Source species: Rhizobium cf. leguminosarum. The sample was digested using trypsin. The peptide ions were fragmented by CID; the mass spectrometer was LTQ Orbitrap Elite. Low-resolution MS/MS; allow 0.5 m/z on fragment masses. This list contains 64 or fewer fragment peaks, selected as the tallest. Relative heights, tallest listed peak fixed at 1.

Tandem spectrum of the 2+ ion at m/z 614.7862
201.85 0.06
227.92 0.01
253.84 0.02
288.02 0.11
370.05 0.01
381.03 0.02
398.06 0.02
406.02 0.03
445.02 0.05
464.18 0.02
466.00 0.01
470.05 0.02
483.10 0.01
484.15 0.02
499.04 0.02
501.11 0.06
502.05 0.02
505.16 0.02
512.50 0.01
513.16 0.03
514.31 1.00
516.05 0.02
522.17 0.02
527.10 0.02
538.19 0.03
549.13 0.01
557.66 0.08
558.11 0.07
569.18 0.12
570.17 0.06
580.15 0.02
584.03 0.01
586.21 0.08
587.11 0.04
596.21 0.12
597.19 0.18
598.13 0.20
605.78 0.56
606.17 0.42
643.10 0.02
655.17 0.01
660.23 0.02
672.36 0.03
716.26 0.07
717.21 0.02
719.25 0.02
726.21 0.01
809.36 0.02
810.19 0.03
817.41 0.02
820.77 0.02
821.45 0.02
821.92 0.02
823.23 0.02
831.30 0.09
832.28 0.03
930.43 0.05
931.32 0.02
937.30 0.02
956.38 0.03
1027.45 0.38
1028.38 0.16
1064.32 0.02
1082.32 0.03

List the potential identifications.
NSPVDFYMQK
Probability correct: 99%

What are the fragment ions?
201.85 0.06 [none]
227.92 0.01 [none]
253.84 0.02 [none]
288.02 0.11 [none]
370.05 0.01 [none]
381.03 0.02 [none]
398.06 0.02 [none]
406.02 0.03 [y3]
445.02 0.05 [none]
464.18 0.02 [none]
466.00 0.01 [none]
470.05 0.02 [none]
483.10 0.01 [none]
484.15 0.02 [none]
499.04 0.02 [none]
501.11 0.06 [none]
502.05 0.02 [none]
505.16 0.02 [y8-18^2+]
512.50 0.01 [none]
513.16 0.03 [b5]
514.31 1.00 [y8^2+]
516.05 0.02 [none]
522.17 0.02 [none]
527.10 0.02 [none]
538.19 0.03 [none]
549.13 0.01 [none]
557.66 0.08 [y9^2+]
558.11 0.07 [none]
569.18 0.12 [y4]
570.17 0.06 [y4 M+1]
580.15 0.02 [none]
584.03 0.01 [none]
586.21 0.08 [none]
587.11 0.04 [none]
596.21 0.12 [none]
597.19 0.18 [none]
598.13 0.20 [none]
605.78 0.56 [p-18^2+]
606.17 0.42 [none]
643.10 0.02 [none]
655.17 0.01 [none]
660.23 0.02 [b6]
672.36 0.03 [none]
716.26 0.07 [y5]
717.21 0.02 [y5 M+1]
719.25 0.02 [none]
726.21 0.01 [none]
809.36 0.02 [none]
810.19 0.03 [none]
817.41 0.02 [none]
820.77 0.02 [none]
821.45 0.02 [none]
821.92 0.02 [none]
823.23 0.02 [none]
831.30 0.09 [y6]
832.28 0.03 [y6 M+1]
930.43 0.05 [y7]
931.32 0.02 [y7 M+1]
937.30 0.02 [none]
956.38 0.03 [none]
1027.45 0.38 [y8]
1028.38 0.16 [y8 M+1]
1064.32 0.02 [none]
1082.32 0.03 [b9]

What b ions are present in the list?
b5, b6 and b9.

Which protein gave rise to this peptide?
3,4-dihydroxy-2-butanone 4-phosphate synthase (ribB, A0A179BH18, Rhizobium leguminosarum), residues 268 to 277 (other genes whose proteins hold it: 2).

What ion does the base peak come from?
The signal at m/z 514.31 is annotated y8^2+: the last 8 residues (PVDFYMQK), charge 2+.